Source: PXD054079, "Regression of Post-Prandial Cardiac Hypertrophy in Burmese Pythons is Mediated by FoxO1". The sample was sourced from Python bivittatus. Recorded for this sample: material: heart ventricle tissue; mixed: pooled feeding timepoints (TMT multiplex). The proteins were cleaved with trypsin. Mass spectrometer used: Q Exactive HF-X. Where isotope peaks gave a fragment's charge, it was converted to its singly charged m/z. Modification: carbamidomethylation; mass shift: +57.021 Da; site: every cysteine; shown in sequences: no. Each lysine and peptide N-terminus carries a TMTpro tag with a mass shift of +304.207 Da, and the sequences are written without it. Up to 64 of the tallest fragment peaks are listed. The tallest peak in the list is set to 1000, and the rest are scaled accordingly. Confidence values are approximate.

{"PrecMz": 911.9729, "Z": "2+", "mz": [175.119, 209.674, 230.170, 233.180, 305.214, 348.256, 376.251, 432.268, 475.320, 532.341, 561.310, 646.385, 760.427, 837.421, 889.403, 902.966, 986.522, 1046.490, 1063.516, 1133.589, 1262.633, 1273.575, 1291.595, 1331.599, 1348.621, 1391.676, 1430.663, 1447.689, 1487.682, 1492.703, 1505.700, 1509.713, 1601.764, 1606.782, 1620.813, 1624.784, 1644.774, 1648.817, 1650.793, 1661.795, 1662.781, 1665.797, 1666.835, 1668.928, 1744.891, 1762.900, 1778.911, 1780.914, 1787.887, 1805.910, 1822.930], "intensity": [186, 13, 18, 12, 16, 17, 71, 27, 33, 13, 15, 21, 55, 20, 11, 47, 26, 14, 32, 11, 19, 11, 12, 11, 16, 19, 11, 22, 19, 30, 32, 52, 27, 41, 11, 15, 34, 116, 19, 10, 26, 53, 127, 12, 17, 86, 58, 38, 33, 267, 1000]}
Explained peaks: 175.119 y(1) +R; 432.268 y(3) +TR; 561.310 y(4) +E; 837.421 y(6) +FE; 1063.516 y(8) +PE; 1291.595 y(10) +NN; 1348.621 y(11) +G; 1447.689 y(12) +V; 376.251 b(1) +A; 475.320 b(2) +V; 532.341 b(3) +G; 646.385 b(4) +N; 760.427 b(5) +N; 986.522 b(7) +PE; 1133.589 b(8) +F; 1262.633 b(9) +E; 1391.676 b(10) +E; 1648.817 b(12) +TR; 1046.490 y(8)-NH3; 1331.599 y(11)-NH3; 1430.663 y(12)-NH3; 348.256 a(1); 902.966 parent-H2O(2+); 1822.930 parent; 305.214 cleaved tag
Candidates:
- AVGNNPEFEETRR - secure
Modified residues: only the fixed ones
Formula: C71[13C]7H124N22[15N]2O26
Theoretical neutral mass: 1821.9294 Da
Intensity explained: 63%
Cleavages seen: 10 of 12
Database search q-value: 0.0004
Protein: LIM domain-containing protein 1 (LIMD1, A0A9F2NB49)
Protein positions: 34-46
Species: Python bivittatus
Measured neutral mass: 1821.931 Da
Order not shown by the fragments: P6-E7, T11-R12